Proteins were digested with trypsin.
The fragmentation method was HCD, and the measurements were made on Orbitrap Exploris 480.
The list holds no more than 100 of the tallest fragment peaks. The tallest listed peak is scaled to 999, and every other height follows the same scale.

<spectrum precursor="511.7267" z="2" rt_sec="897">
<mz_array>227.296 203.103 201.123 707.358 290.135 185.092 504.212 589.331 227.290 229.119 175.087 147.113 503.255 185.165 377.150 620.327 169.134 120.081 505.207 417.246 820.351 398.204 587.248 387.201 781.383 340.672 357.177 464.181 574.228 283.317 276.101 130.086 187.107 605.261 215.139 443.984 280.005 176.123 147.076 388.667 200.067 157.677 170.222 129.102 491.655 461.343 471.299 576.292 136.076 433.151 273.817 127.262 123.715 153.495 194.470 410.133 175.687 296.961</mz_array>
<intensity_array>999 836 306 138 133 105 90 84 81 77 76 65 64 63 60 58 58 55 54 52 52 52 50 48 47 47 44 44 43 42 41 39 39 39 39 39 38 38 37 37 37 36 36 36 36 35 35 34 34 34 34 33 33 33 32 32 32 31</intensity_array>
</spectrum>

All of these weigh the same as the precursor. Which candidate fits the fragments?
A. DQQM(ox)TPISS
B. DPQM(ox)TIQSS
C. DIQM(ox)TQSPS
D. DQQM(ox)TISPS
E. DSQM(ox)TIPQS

Choice C, DIQM(ox)TQSPS.

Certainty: secure
Explained peaks: y2+ (203.103), y3+ (290.135), b2+ (229.119), b3+ (357.177), b4+ (504.212), b5+ (605.261), b7+ (820.351), y2-H2O+ (185.092), b5-H2O+ (587.248), a2+ (201.123), internal QM(ox)T (377.150), internal M(ox)TQS (464.181), internal QM(ox)TQ (505.207)